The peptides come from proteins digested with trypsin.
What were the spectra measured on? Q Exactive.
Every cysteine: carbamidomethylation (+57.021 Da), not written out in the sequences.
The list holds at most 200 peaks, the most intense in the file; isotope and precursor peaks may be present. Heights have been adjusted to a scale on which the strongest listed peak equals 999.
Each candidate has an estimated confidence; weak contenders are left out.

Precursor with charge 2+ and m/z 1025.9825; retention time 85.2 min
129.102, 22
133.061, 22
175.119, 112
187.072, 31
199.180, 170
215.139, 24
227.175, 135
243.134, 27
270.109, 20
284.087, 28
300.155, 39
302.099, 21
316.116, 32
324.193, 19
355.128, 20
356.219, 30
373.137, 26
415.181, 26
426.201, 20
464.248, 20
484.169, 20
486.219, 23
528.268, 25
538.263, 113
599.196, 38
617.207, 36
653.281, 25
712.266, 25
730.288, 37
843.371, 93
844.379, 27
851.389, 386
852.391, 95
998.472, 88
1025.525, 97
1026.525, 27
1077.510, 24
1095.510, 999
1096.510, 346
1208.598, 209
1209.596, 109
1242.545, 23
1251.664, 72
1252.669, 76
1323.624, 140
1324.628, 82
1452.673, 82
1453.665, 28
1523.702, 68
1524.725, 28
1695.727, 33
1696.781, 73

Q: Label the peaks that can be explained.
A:
| m/z | ion |
|---|---|
| 175.119 | y1 |
| 187.072 | int(EG) |
| 199.180 | a2 |
| 215.139 | int(LE-CO) |
| 227.175 | b2 |
| 243.134 | int(LE) |
| 284.087 | int(EGD-H2O) |
| 300.155 | int(LEG) |
| 302.099 | int(EGD) |
| 316.116 | int(DAE) |
| 356.219 | b3 |
| 373.137 | int(EGDA) |
| 415.181 | int(LEGD) |
| 528.268 | b5 |
| 538.263 | y4 |
| 653.281 | y5 |
| 843.371 | b8 |
| 844.379 | b8 iso1 |
| 851.389 | y7 |
| 852.391 | y7 iso1 |
| 998.472 | y8 |
| 1077.510 | y9-H2O |
| 1095.510 | y9 |
| 1096.510 | y9 iso1 |
| 1208.598 | y10 |
| 1209.596 | y10 iso1 |
| 1323.624 | y11 |
| 1324.628 | y11 iso1 |
| 1452.673 | y12 |
| 1453.665 | y12 iso1 |
| 1523.702 | y13 |

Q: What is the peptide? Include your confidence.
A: ILEGDAEDLPFPTDTFDR (confidence 0.99)

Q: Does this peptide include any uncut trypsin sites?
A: Missed sites: 0.

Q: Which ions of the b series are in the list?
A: b2, b3, b5 and b8.